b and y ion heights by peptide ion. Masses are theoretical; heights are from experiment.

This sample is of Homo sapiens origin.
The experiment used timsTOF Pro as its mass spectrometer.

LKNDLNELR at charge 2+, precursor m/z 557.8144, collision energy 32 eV
288.203(63) (y2)
417.246(85) (y3)
471.256(100) (b4)
531.289(62) (y4)
644.373(53) (y5)
759.400(68) (y6)
827.426(7) (b7)
873.442(72) (y7)

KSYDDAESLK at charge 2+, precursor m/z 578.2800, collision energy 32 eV
476.271(100) (y4)
494.225(84) (b4)
547.309(65) (y5)
609.251(56) (b5)
662.336(20) (y6)
680.289(52) (b6)
777.362(39) (y7)
809.331(64) (b7)
896.363(29) (b8)
940.426(39) (y8)
1009.447(42) (b9)
1027.458(79) (y9)

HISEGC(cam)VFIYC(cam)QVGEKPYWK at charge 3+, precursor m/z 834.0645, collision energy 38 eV
333.192(74) (y2)
338.182(65) (b3)
392.176(73) (b7++)
465.711(52) (b8++)
496.255(18) (y3)
503.771(78) (y8++)
522.253(100) (b9++)
524.246(63) (b5)
593.308(46) (y4)
603.784(53) (b10++)
647.816(32) (y10++)
684.277(45) (b6)
721.403(35) (y5)
729.348(62) (y11++)
783.345(53) (b7)
797.363(34) (b13++)
850.446(28) (y6)
907.467(52) (y7)
930.414(42) (b8)
1006.536(28) (y8)
1017.484(46) (y16++)
1043.498(38) (b9)
1084.501(49) (b18++)
1125.522(62) (y18++)
1134.594(28) (y9)
1182.064(53) (y19++)
1206.561(32) (b10)
1294.625(44) (y10)
1457.688(18) (y11)
1593.719(5) (b13)